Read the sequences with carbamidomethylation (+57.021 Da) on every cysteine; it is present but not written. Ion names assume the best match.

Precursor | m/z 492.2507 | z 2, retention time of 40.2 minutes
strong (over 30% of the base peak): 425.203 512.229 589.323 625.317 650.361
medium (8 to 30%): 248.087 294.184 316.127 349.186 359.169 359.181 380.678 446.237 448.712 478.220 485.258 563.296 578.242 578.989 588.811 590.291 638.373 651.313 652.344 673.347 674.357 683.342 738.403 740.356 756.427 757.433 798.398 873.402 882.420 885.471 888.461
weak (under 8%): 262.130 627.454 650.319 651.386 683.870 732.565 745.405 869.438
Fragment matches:
425.203: y3
512.229: y4
625.317: y5
738.403: y6
869.438: y7
359.169: b3
Matches:
  NMLISYDK: fairly confident
Formula: C43H70N10O14S
Calculated mass: 982.4794 Da
Cleavages seen: 5 of 7
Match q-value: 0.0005
Protein: Aldehyde dehydrogenase (SAMN05444388_11013, A0A1M5SI97)
Stretches of unproven order: Y6-K8

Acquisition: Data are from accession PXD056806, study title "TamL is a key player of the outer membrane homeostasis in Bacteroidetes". The analysed material came from Flavobacterium johnsoniae. Sample conditions: medium: CYE medium. Enzyme used for proteolysis: trypsin. Instrument of acquisition: timsTOF Pro.